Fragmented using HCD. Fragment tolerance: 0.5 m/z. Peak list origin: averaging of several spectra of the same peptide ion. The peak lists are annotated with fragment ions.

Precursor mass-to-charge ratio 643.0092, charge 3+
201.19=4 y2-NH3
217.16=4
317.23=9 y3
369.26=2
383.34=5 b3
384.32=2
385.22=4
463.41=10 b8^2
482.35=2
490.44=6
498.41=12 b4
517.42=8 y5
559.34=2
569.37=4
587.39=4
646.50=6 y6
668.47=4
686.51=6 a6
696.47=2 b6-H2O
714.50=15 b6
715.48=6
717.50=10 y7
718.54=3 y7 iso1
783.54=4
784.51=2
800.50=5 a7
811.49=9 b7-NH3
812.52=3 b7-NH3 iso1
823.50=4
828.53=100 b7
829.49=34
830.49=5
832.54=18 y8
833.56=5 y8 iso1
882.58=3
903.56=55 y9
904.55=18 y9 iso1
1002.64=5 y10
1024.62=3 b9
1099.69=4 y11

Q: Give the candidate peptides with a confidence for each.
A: LRLDSENPVADAESIVAK
Match confidence: 99%

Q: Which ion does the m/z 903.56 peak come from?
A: m/z 903.56 is y9: the last 9 residues (ADAESIVAK), charge 1+.

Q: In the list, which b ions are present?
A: b3, b4, b6, b7, b8 and b9.